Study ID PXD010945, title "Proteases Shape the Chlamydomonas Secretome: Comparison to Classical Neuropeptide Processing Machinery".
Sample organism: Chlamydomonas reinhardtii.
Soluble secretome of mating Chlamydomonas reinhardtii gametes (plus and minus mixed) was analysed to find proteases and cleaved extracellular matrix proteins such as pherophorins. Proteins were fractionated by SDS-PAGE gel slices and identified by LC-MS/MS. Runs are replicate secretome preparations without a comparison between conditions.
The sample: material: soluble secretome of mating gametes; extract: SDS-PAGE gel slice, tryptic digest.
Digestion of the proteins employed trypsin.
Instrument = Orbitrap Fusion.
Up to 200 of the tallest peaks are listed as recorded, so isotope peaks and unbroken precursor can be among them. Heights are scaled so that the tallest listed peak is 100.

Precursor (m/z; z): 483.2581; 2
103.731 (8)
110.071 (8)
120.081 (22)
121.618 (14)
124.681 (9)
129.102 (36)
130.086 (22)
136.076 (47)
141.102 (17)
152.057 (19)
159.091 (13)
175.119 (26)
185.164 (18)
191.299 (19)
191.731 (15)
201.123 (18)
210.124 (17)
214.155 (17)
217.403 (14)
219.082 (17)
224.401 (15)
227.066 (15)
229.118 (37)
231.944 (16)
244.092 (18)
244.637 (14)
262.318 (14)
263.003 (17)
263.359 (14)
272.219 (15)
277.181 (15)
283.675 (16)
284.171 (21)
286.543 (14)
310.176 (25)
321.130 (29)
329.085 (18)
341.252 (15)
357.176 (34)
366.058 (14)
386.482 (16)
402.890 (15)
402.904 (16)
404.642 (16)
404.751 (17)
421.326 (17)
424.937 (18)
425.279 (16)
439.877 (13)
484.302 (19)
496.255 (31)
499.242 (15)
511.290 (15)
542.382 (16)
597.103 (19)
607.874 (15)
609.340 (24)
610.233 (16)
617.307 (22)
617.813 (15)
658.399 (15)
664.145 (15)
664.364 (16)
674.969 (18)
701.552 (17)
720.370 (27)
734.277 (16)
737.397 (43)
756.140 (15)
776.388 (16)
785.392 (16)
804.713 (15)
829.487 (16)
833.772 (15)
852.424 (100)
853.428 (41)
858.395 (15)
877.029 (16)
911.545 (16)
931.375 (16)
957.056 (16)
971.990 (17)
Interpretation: IDQLWYK [99%]
Monoisotopic mass: 964.5018 Da
Precursor mass error: -0.2 ppm
Matched intensity: 31%
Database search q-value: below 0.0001
Protein match: Crooked neck protein (CHLRE_14g621000v5, A0A2K3CXZ4)
Position in protein: 145-151
Species: Chlamydomonas reinhardtii
Precursor neutral mass: 964.502 Da
Stretches of unproven order: Y6-K7
What each peak is: y1-H2O 129.102, y1-NH3 130.086, immonium Y 136.076, immonium W 159.091, a2 201.123, b2 229.118, y2 310.176, b3 357.176, y3 496.255, y4 609.340, y5-NH3 720.370, y5 737.397, y6 852.424, y6 iso1 853.428